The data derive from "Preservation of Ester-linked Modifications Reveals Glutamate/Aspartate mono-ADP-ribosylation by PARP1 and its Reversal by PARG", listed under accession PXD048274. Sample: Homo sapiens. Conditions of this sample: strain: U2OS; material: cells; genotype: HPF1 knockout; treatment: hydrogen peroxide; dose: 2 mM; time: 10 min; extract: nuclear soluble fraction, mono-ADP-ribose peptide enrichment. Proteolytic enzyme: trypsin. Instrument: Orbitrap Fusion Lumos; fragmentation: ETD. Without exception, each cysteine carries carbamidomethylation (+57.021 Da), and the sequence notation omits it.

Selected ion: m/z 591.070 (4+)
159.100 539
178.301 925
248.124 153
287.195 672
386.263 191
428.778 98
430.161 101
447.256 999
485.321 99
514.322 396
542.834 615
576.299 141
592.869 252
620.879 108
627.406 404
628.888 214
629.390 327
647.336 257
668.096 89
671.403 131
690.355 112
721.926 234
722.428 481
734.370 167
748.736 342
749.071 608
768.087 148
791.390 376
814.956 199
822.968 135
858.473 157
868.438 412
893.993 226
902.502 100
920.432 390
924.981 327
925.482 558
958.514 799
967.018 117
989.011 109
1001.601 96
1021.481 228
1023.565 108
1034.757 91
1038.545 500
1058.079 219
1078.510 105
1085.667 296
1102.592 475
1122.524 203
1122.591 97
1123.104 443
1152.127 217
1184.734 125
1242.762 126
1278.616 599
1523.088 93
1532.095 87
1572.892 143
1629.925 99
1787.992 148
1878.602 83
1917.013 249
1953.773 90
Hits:
- TEAKEASGETTGVDITKIQVKR (firm, 99%)
Modified residues: none; Molecular formula: C99H173N29O37; Bond coverage: 18 of 21; Species: Homo sapiens; Residues the ladder does not order: A3-K4, G12-V13, T16-K17
Explained peaks:
* 159.100 = z1
* 248.124 = c2
* 287.195 = z2
* 386.263 = z3
* 428.778 = z7^2+
* 447.256 = c4
* 485.321 = z8^2+
* 514.322 = z4
* 542.834 = z9^2+
* 576.299 = c5
* 620.879 = z11^2+
* 627.406 = z5
* 647.336 = c6
* 671.403 = z12^2+
* 721.926 = z13^2+
* 734.370 = c7
* 748.736 = z21^3+
* 749.071 = z21^3+ M+1
* 791.390 = c8
* 814.956 = z15^2+
* 858.473 = z16^2+
* 868.438 = c17^2+
* 893.993 = z17^2+
* 920.432 = c9
* 924.981 = c18^2+
* 925.482 = c18^2+ M+1
* 958.514 = z18^2+
* 989.011 = c19^2+
* 1021.481 = c10
* 1038.545 = c20^2+
* 1058.079 = z20^2+
* 1085.667 = z9+1
* 1102.592 = c21^2+
* 1122.524 = c11
* 1122.591 = z21^2+
* 1184.734 = z10+1
* 1278.616 = c13
* 1572.892 = z14+1
* 1629.925 = z15+1
* 1787.992 = z17+1